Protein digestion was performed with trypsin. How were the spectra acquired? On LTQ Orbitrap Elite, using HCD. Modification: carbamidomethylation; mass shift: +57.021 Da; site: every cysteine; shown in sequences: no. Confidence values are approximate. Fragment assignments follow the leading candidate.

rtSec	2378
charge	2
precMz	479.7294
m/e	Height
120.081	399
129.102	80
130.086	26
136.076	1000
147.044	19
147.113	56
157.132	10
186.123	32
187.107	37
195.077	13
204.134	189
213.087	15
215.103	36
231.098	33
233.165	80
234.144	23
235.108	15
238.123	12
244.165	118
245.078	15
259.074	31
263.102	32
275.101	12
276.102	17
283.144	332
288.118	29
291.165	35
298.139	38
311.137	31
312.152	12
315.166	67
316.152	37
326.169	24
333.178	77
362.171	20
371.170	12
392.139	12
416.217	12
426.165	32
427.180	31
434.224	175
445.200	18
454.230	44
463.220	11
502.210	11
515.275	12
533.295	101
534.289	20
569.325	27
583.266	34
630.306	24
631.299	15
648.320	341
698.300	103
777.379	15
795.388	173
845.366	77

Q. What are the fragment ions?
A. Imm-F 120.08, y1-18 129.10, y1-17 130.09, Imm-Y 136.08, y1 147.11, y2-18 186.12, y2-17 187.11, y2 204.13, internal TE-18 213.09, internal DV 215.10, internal TE 231.10, internal FD-28 235.11, internal FD 263.10, a2 283.14, internal TEG 288.12, b2 311.14, y3-18 315.17, y3-17 316.15, y3 333.18, internal FDV 362.17, y4-18 416.22, b3 426.17, y4 434.22, internal FDVT 463.22, y5 533.30, y6-18 630.31, y6-17 631.30, y6 648.32, y7-18 777.38, y7 795.39

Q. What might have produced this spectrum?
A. YFDVTEGK [firm]

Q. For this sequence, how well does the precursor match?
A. A theoretical m/z of 479.7295 puts the error at -0.1 ppm.

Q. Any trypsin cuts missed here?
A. It has none.

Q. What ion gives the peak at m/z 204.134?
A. Peak at m/z 204.134, assigned y2: the last 2 residues (GK), charge 1+.